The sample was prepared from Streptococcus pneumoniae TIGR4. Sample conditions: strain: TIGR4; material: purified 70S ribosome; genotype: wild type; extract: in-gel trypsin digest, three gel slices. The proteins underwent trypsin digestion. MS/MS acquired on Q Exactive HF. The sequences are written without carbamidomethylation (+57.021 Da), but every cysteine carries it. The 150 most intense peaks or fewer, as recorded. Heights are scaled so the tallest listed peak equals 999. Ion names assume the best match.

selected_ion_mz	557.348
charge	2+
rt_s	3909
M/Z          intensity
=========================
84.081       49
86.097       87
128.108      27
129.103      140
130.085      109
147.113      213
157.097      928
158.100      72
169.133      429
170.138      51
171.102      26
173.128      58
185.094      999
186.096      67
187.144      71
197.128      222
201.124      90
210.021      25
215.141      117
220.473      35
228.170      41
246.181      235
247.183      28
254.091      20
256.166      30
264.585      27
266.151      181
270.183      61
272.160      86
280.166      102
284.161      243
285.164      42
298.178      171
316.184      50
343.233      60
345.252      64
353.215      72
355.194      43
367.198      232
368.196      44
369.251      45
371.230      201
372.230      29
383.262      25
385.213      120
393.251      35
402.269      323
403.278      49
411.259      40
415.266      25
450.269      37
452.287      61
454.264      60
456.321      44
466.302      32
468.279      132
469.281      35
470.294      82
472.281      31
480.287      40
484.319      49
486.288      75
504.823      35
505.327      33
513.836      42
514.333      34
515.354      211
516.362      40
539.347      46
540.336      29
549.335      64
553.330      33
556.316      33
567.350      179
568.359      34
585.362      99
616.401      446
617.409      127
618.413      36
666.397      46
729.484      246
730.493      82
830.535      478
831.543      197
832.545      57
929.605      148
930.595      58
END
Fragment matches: 147.113 = y(1) +K, 246.181 = y(2) +V, 345.252 = y(3) +V, 402.269 = y(4) +G, 515.354 = y(5) +L, 616.401 = y(6) +T, 729.484 = y(7) +I, 830.535 = y(8) +T, 929.605 = y(9) +V, 513.836 = y(10)^2 +P, 185.094 = b(2) +SP, 284.161 = b(3) +V, 385.213 = b(4) +T, 129.103 = y(1)-18, 130.085 = y(1)-17, 228.170 = y(2)-18, 504.823 = y(10)-18^2, 266.151 = b(3)-18, 367.198 = b(4)-18, 480.287 = b(5)-18, 157.097 = a(2), 256.166 = a(3), 169.133 = int PV-28, 173.128 = int VT-28, 187.144 = int TI-28, 197.128 = int PV, 201.124 = int VT, 215.141 = int TI, 270.183 = int LGV, 272.160 = int TLG, 280.166 = int PVT-18, 298.178 = int PVT, 369.251 = int LGVV, 371.230 = int TLGV, 411.259 = int PVTI, 84.081 = immonium K-17, 86.097 = immonium L/I, 158.100 = a(2) isotope, 170.138 = int PV-28 isotope, 186.096 = b(2) isotope, 247.183 = y(2) isotope, 285.164 = b(3) isotope, 372.230 = int TLGV isotope, 505.327 = y(10)-18^2 isotope, 516.362 = y(5) isotope, 617.409 = y(6) isotope, 618.413 = y(6) 2nd isotope, 730.493 = y(7) isotope, 831.543 = y(8) isotope, 832.545 = y(8) 2nd isotope
Peptide: SPVTITLGVVK
P(correct): 0.99
Mods: none; Calculated mass: 1112.6805 Da; Intensity explained: 82%; Bonds covered: 10 of 10; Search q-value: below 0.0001; From protein: Cytoskeleton protein RodZ (rodZ, Q8DMX7); Measured neutral mass: 1112.681 Da